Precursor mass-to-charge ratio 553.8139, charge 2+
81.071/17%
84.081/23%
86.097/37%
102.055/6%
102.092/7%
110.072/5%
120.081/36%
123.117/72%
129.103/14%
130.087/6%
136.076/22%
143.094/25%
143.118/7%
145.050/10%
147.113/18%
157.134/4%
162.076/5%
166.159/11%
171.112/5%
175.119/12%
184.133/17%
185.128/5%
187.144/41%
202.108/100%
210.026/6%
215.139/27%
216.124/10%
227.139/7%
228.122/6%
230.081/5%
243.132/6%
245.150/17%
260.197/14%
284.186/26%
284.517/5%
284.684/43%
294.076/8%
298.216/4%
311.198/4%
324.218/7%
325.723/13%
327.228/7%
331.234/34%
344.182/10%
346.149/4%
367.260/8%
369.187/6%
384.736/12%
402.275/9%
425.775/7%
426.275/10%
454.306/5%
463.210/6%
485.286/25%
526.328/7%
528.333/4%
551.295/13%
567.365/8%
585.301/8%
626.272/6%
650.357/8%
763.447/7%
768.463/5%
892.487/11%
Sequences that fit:
1. TLEIVGVGYR (99%)
PTMs: none; Calculated mass: 1105.6132 Da; Precursor mass error: +0.1 ppm; Bonds covered: 5 of 9; Observed mass: 1105.613 Da
Ions assigned:
ion	m/z
Imm-L/I	86.097
Imm-E	102.055
Imm-Y	136.076
y1	175.119
a2	187.144
b2	215.139
b3	344.182
y5	551.295
y6	650.357
y7	763.447
y8	892.487

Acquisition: The digest was prepared with trypsin. Measured on Q Exactive HF-X (HCD).